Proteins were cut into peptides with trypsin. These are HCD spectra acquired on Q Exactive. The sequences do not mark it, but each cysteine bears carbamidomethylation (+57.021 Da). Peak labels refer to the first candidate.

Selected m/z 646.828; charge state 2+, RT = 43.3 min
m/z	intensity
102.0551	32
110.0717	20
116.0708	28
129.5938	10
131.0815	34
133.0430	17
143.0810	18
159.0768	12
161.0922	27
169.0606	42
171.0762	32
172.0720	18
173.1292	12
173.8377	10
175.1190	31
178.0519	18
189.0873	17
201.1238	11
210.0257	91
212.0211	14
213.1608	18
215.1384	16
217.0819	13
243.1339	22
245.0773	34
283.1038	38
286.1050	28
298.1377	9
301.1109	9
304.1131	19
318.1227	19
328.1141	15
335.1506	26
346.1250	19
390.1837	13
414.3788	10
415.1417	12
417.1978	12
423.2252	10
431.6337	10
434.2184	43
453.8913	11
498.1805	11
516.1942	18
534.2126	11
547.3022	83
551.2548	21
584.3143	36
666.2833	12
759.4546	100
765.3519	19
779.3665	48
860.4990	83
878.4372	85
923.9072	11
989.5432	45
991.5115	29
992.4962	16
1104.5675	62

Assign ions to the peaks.
102.06 imm. E | 133.04 imm. C(cam) | 161.09 a2 | 171.08 b2-H2O | 175.12 y1 | 189.09 b2 | 213.16 internal-IV | 215.14 internal-TI | 217.08 internal-TD | 245.08 internal-DE | 286.11 b3-H2O | 304.11 b3 | 318.12 y2-NH3 | 328.11 internal-TDE-H2O | 335.15 y2 | 346.13 internal-TDE | 415.14 b4-H2O | 434.22 y3 | 516.19 b5-H2O | 547.30 y4 | 759.45 y6 | 860.50 y7 | 989.54 y8 | 1104.57 y9

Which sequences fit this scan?
STDETIVLVCR (prob. 99%)

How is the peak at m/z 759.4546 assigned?
The signal at m/z 759.4546 is annotated y6: the last 6 residues (IVLVCR), charge 1+.

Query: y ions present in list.
y1, y2, y3, y4, y6, y7, y8 and y9.